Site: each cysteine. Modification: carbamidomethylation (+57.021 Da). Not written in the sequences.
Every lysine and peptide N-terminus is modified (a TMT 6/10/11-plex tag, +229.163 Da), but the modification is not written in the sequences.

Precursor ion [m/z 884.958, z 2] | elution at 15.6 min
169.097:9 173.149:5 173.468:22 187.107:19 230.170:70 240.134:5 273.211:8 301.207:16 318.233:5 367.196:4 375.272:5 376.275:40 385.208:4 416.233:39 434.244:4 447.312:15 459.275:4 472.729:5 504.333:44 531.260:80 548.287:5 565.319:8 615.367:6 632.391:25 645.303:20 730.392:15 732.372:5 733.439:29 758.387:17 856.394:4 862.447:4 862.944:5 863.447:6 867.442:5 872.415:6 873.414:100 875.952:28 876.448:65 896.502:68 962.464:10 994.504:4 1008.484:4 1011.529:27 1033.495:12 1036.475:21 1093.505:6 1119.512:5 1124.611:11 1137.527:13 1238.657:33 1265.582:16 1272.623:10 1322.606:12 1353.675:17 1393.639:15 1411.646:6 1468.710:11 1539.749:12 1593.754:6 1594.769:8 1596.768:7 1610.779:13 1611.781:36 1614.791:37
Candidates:
* ADDNLDYTQGAK | 99%
PTMs: only the fixed ones
Matched intensity: 75%
Bonds covered: 11 of 11
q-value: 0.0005
Protein match: dynamin GTPase (CTHT_0059440, G0SER5)
Organism: Chaetomium thermophilum
Measured neutral mass: 1767.901 Da
Labelled peaks:
230.170,intact tag
273.211,a1
301.207,b1
376.275,y1
416.233,b2
447.312,y2
504.333,y3
531.260,b3
615.367,y4-NH3
632.391,y4
645.303,b4
730.392,a5
733.439,y5
758.387,b5
856.394,b6-NH3
873.414,b6
875.952,prec-H2O^2+
876.448,prec-NH3^2+
896.502,y6
994.504,y7-NH3
1008.484,a7
1011.529,y7
1036.475,b7
1119.512,b8-H2O
1124.611,y8
1137.527,b8
1238.657,y9
1265.582,b9
1322.606,b10
1353.675,y10
1393.639,b11
1468.710,y11

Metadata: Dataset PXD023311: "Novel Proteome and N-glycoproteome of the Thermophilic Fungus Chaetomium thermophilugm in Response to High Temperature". The biological source of the sample is Thermochaetoides thermophila. Sample details: strain: CGMCC 3.17990; material: mycelium; medium: CCM medium; time: 3 days growth; temperature: 30, 50 and 55 °C mixed in one TMT set; fraction: 5. Peptides were generated by digestion with trypsin. Mass spectrometer: Q Exactive Plus. Fragmentation method: HCD.